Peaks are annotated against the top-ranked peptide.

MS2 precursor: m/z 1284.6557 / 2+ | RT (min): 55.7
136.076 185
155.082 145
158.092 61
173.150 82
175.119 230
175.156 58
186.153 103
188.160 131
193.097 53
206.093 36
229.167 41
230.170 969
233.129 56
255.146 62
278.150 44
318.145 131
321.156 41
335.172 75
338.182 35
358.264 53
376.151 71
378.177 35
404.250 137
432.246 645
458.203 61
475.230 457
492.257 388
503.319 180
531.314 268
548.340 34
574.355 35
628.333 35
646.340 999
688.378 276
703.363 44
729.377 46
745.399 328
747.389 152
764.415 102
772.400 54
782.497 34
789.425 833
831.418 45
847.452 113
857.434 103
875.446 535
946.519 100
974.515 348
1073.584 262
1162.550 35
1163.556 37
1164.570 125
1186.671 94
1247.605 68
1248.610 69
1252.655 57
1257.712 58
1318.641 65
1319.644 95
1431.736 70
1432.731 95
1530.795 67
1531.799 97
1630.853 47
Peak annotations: {"imm Y": 136.076, "int PG": 155.082, "y1-17": 158.092, "y1": 175.119, "whole tag": 230.170, "int PGY": 318.145, "y2-17": 321.156, "y2": 338.182, "int PYD": 376.151, "y3-17": 378.177, "a1": 404.250, "b1": 432.246, "y4-17": 475.230, "y4": 492.257, "a2": 503.319, "b2": 531.314, "b3-18": 628.333, "b3": 646.340, "y6": 688.378, "b4-18": 729.377, "b4": 747.389, "y7-17": 772.400, "y7": 789.425, "a5": 847.452, "b5-18": 857.434, "b5": 875.446, "a6": 946.519, "b6": 974.515, "b7": 1073.584, "y10": 1164.570, "b8": 1186.671, "y11-64": 1247.605, "y11-64 iso1": 1248.610, "precursor-64^2": 1252.655, "b9": 1257.712, "y12-64": 1318.641, "y12-64 iso1": 1319.644, "y13-64": 1431.736, "y13-64 iso1": 1432.731, "y14-64": 1530.795, "y14-64 iso1": 1531.799}
Sequence: (tmt)-W(ox)VDTQVVLAM(ox)PYDTPVPGYR, probability 0.90
Mods: a TMT 6/10/11-plex tag on the N-terminus, oxidation on W1 and oxidation on M10
Formula: C115[13C]4H179N26[15N]O34S
Calculated mass: 2567.2933 Da
Error: +1.4 ppm
Matched intensity: 85%
Bonds covered: 15 of 19
Precursor neutral mass: 2567.297 Da
Residues the ladder does not order: P11-D13, P15-V16, P17-G18

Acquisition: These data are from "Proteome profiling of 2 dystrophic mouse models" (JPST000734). Sampled organism(s): Mus musculus. Sample details: strain: C57BL/6 background; material: tibialis anterior muscle; health: mixed: healthy and Duchenne muscular dystrophy models; multiplexed genotypes: wild type, mdx, mdx52 (3 mice each); fraction: IEF fraction 24. Proteins were cut into peptides with trypsin. Mass spectrometer Q Exactive, fragmentation HCD.